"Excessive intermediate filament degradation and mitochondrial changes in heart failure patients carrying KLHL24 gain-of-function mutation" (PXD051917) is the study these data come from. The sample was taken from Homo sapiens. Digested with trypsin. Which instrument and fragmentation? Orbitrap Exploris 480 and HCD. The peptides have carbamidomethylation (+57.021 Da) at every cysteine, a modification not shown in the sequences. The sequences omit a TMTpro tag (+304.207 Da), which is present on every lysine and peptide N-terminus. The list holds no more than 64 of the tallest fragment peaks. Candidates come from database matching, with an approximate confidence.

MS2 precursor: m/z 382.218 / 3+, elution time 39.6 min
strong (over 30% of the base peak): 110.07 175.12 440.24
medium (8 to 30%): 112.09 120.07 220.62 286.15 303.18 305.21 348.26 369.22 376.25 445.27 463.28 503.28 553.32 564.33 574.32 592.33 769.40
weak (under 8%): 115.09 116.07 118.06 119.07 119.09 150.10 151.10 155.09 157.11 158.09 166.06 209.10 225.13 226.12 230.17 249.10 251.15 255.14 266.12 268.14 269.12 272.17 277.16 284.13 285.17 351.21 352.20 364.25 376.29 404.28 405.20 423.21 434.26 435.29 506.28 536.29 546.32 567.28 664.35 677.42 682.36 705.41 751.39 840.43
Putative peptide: ASELHQR [0.99]
Elemental formula: C42[13C]7H82N14[15N]2O15 | Monoisotopic mass: 1143.6321 Da | Intensity explained: 76% | Bond coverage: 6 of 6 | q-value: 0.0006 | Protein: Tubulin-specific chaperone C (TBCC, Q15814) | Taxon: Homo sapiens | Observed mass: 1143.632 Da | Residues the ladder does not order: none
Peaks accounted for:
y1 175.12
y2 303.18
y3 440.24
y3^2 220.62
y4 553.32
y4^2 277.16
y5 682.36
y6 769.40
b1 376.25
b2 463.28
b3 592.33
b4 705.41
y1-H2O 157.11
y1-NH3 158.09
y2-H2O 285.17
y2-NH3 286.15
y3-NH3 423.21
y4-NH3 536.29
y5-H2O 664.35
y6-H2O 751.39
b2-H2O 445.27
b3-H2O 574.32
a1 348.26
a2 435.29
a3 564.33
a4 677.42
internal LH 251.15
internal HQ 266.12
imm(H) 110.07
imm(R-NH3) 112.09
tag ion 305.21